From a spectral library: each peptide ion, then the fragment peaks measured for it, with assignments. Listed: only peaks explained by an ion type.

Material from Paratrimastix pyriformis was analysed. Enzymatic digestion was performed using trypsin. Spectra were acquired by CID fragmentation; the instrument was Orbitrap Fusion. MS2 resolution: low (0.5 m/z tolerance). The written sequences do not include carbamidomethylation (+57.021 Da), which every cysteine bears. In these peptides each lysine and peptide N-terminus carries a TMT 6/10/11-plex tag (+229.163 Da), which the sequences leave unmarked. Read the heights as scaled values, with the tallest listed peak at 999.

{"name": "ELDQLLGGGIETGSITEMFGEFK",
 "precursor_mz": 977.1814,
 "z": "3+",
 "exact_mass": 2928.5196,
 "peaks": [[376.29, 406, "y1"], [523.37, 657, "y2"], [652.36, 320, "y3"], [709.33, 999, "y4"], [710.37, 311, "y4 iso1"], [747.86, 146, "b13-H2O^2"], [791.91, 182, "b14-H2O^2 or b14-NH3^2"], [848.26, 580, "b15-H2O^2"], [856.55, 533, "y5"], [857.63, 188, "y5 iso1"], [898.78, 239, "b16-H2O^2"], [907.64, 149, "b16^2"], [941.48, 698, "b6"], [942.40, 285, "b6 iso1"], [963.33, 345, "b17-H2O^2"], [987.52, 137, "y6"], [998.50, 176, "b7"], [1111.54, 626, "b19^2"], [1204.40, 313, "b21^2"], [1217.77, 377, "y8"], [1218.81, 147, "y8 iso1"], [1225.82, 344, "b10"], [1226.86, 201, "b10 iso1"], [1269.07, 130, "b22-H2O^2 or b22-NH3^2"], [1354.77, 158, "b11"], [1455.82, 122, "b12"], [1713.02, 154, "b15"], [1713.86, 158, "b15 iso1"]]}
Estimated probability: 99%

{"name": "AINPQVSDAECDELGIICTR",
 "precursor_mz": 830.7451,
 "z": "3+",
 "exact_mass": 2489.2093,
 "peaks": [[276.25, 35, "y2"], [414.29, 80, "b2"], [419.20, 38, "y3-NH3"], [436.22, 329, "y3"], [437.18, 75, "y3 iso1"], [528.18, 195, "b3"], [529.31, 37, "b3 iso1"], [549.24, 568, "y4"], [550.23, 176, "y4 iso1"], [563.35, 42, "b9^2"], [662.23, 85, "y5"], [719.34, 272, "y6"], [720.46, 101, "y6 iso1"], [753.37, 49, "b5"], [852.47, 194, "b6"], [853.60, 103, "b6 iso1"], [886.31, 86, "b14^2"], [914.77, 200, "b15^2"], [971.87, 999, "b16^2"], [1028.33, 506, "b17^2"], [1125.73, 47, "b9"]]}
Estimated probability: 99%